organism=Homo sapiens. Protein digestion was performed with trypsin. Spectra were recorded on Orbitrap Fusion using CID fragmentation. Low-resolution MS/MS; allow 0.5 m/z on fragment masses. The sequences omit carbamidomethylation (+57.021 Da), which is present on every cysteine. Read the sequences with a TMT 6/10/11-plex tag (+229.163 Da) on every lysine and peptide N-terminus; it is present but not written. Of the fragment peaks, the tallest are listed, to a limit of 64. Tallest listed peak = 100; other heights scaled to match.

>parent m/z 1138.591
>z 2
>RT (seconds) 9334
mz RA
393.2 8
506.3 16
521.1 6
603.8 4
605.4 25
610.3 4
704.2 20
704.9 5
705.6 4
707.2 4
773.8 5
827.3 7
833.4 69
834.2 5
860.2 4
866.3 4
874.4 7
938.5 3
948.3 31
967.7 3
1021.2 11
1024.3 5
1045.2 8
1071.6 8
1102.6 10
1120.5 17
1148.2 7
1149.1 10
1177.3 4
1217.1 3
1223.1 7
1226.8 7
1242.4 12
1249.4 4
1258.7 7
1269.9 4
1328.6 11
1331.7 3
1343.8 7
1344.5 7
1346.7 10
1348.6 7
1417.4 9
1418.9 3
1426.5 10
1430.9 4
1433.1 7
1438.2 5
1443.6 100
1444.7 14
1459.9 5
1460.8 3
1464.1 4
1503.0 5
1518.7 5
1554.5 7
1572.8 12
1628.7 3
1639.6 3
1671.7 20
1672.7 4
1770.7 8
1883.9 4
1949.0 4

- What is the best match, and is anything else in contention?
  - YLVVEPPEGDGALCLVCR	fairly high, 90%

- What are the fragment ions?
  393.2 [b1], 506.3 [b2], 605.4 [b3], 704.2 [b4], 707.2 [y5], 833.4 [b5], 834.2 [b5 iso1], 874.4 [y7-NH3], 948.3 [y8], 1102.6 [y10-H2O], 1120.5 [y10], 1249.4 [y11], 1328.6 [b10], 1346.7 [y12], 1426.5 [y13-NH3], 1443.6 [y13], 1444.7 [y13 iso1], 1572.8 [y14], 1671.7 [y15], 1672.7 [y15 iso1], 1770.7 [y16], 1883.9 [y17]

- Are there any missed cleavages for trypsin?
  No missed sites.

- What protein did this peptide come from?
  EPM2A-interacting protein 1 (EPM2AIP1, Q7L775), residues 26 to 43.

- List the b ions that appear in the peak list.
  b1, b2, b3, b4, b5 and b10.

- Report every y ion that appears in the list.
  y5, y8, y10, y11, y12, y13, y14, y15, y16 and y17.